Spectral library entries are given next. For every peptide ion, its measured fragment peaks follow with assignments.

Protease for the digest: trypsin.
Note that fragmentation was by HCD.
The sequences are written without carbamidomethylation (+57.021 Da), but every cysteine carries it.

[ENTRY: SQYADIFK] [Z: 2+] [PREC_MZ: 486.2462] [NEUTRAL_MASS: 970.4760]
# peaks
(101.108 8%) "immonium K"
(102.055 4%)
(105.066 57%)
(110.072 7%)
(115.087 8%)
(120.081 22%) "immonium F"
(129.103 44%) "y1-H2O"
(130.087 9%) "y1-NH3"
(132.102 9%)
(136.076 22%) "immonium Y"
(141.103 11%)
(143.082 24%)
(147.113 26%) "y1"
(159.078 4%)
(159.092 4%)
(164.035 7%)
(169.098 9%)
(171.150 5%)
(173.129 8%)
(175.120 12%)
(181.061 23%)
(183.150 4%)
(185.129 12%)
(185.165 37%)
(186.125 8%)
(187.072 3%)
(197.129 8%)
(197.165 32%)
(199.072 9%) "b2-NH3"
(201.124 7%)
(203.140 6%)
(209.093 6%)
(211.145 4%)
(212.141 6%)
(213.160 50%)
(215.140 12%)
(216.099 39%) "b2"
(226.119 32%)
(227.102 9%)
(227.176 5%)
(229.119 4%)
(233.166 5%)
(240.135 5%)
(243.135 7%)
(244.129 100%)
(245.077 18%)
(247.109 4%)
(255.145 5%)
(256.165 4%)
(260.199 5%)
(261.158 4%)
(272.171 4%)
(274.177 14%)
(284.197 37%)
(284.230 3%)
(294.182 30%) "y2"
(300.157 6%)
(310.140 6%)
(311.208 4%)
(312.193 3%)
(326.244 5%)
(327.168 6%)
(327.240 6%)
(330.165 3%)
(337.151 5%)
(339.204 5%)
(350.136 28%)
(355.161 27%)
(355.236 9%)
(356.148 4%)
(357.215 19%)
(358.162 14%)
(373.173 31%)
(407.267 14%) "y3"
(422.236 4%)
(433.727 6%) "y7-H2O²⁺"
(435.222 15%)
(440.252 9%)
(441.237 8%)
(442.279 6%)
(448.240 4%)
(450.229 9%)
(454.217 9%)
(458.261 65%)
(461.163 5%)
(463.221 3%)
(468.246 31%)
(469.237 6%)
(497.204 4%)
(522.293 7%) "y4"
(552.295 5%)
(574.254 3%)
(593.331 17%) "y5"
(642.393 5%)
(643.386 4%)
(714.392 3%)
(756.393 49%) "y6"
(758.422 9%)
(867.427 14%) "y7-NH3"
(903.458 8%)
END
Estimated confidence: confident